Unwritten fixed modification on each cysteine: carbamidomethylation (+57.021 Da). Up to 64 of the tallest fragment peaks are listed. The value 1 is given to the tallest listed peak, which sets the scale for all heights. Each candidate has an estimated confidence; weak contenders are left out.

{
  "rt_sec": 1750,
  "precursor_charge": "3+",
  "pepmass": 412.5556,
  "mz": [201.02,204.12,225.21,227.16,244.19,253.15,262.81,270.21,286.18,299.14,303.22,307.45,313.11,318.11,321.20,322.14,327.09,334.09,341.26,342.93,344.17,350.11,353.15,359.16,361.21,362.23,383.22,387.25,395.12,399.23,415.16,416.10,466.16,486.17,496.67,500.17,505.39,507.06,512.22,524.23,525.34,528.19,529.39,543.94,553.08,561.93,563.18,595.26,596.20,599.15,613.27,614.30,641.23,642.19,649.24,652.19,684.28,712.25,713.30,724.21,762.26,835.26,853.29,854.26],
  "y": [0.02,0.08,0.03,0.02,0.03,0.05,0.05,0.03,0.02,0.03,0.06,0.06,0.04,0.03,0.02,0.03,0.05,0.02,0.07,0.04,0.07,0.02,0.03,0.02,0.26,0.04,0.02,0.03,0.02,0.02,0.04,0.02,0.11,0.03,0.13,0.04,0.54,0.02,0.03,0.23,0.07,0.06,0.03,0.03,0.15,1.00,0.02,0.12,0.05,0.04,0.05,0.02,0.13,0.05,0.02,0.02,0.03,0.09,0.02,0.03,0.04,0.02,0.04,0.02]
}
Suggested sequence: LIREEAYWR
Probability: 0.99
Precursor error: -0.7 ppm
Share of listed intensity explained: 67%
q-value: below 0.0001
Source protein: Plipastatin synthase subunit C (ppsC, P39847)
Position in protein: 2273-2281
Taxon: Bacillus subtilis
Order taken from the database: W8-R9
Fragment ions:
* 561.93 = y8²⁺
* 505.39 = y7²⁺
* 361.21 = y2
* 524.23 = y3
* 553.08 = y8-H2O²⁺ or y8-NH3²⁺
* 641.23 = b5
* 496.67 = y7-NH3²⁺ or y7-H2O²⁺
* 595.26 = y4
* 712.25 = b6
* 344.17 = y2-NH3
* 525.34 = y3 13C
* 642.19 = b5 13C
* 596.20 = y4 13C
* 853.29 = y6
* 362.23 = y2 13C
* 512.22 = b4
* 724.21 = y5
* 383.22 = b3
* 713.30 = b6 13C
* 854.26 = y6 13C
* 227.16 = b2

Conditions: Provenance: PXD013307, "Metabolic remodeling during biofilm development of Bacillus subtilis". Sample species: Bacillus subtilis subsp. subtilis NCIB 3610 = ATCC 6051 = DSM 10. Sample details: strain: NCIB 3610; material: pellicle biofilm cells; time: 28 h. The protease used was trypsin. MS/MS fragmentation: HCD. Low-resolution MS/MS; allow 0.5 m/z on fragment masses.